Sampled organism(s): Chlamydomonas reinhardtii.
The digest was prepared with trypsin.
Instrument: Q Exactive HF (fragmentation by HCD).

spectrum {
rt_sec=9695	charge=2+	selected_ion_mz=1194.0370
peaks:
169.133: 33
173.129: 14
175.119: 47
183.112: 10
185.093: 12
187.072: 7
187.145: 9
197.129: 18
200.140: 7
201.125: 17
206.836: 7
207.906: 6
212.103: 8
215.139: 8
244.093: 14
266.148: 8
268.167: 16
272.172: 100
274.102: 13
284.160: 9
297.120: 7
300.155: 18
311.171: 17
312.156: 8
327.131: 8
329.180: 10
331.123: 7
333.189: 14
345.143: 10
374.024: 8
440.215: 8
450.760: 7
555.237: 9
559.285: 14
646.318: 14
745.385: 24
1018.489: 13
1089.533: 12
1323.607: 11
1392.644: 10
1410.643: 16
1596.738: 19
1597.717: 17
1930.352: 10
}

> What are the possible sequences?
DALTGDAFWSSFATGDVSPEASR, 90%

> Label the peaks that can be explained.
175.119 [y1], 333.189 [y3], 559.285 [y5], 646.318 [y6], 745.385 [y7], 1018.489 [y10], 1089.533 [y11], 1323.607 [y13], 1410.643 [y14], 1596.738 [y15], 187.072 [b2], 300.155 [b3], 1392.644 [y14-H2O], 440.215 [b5-H2O], 555.237 [b6-H2O], 244.093 [internal-GDA], 274.102 [internal-TGD], 284.160 [internal-VSP], 345.143 [internal-TGDA]

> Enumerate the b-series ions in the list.
b2 and b3.

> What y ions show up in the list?
y1, y3, y5, y6, y7, y10, y11, y13, y14 and y15.

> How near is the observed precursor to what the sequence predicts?
Compared with the calculated m/z (1194.0429), the error amounts to -5.0 ppm.